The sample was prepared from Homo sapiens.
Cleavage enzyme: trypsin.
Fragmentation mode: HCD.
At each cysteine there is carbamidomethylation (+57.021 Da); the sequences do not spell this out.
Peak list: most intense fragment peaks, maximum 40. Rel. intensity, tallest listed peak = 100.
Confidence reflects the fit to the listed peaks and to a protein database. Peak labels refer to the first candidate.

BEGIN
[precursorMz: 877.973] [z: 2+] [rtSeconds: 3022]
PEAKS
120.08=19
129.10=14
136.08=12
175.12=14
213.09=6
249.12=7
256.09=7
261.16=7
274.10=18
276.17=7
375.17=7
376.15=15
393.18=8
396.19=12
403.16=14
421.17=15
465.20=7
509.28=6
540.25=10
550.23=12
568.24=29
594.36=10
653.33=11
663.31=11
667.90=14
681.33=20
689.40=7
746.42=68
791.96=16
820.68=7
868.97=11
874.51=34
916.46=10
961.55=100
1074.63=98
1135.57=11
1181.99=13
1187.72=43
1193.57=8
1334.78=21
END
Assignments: 175.12: y1, 276.17: y2, 689.40: y6, 746.42: y7, 874.51: y8, 961.55: y9, 1074.63: y10, 1187.72: y11, 594.36: y11(2+), 1334.78: y12, 667.90: y12(2+), 791.96: y14(2+), 274.10: b3, 421.17: b4, 568.24: b5, 681.33: b6, 256.09: b3-H2O, 403.16: b4-H2O, 550.23: b5-H2O, 663.31: b6-H2O, 393.18: a4, 540.25: a5, 653.33: a6, 868.97: parent-H2O(2+), 249.12: int TF, 261.16: int FI, 396.19: int TFF, 509.28: int TFFI, 120.08: imm(F)
Proposed sequence: GDTFFIISKGTVNVTR
Reliability: probable
Next best: -
PTMs: none | Calculated monoisotopic mass: 1753.9363 Da | Intensity explained: 85% | Bonds covered: 11 of 15 | Residues whose order the peaks leave open: G1-D2, T11-V14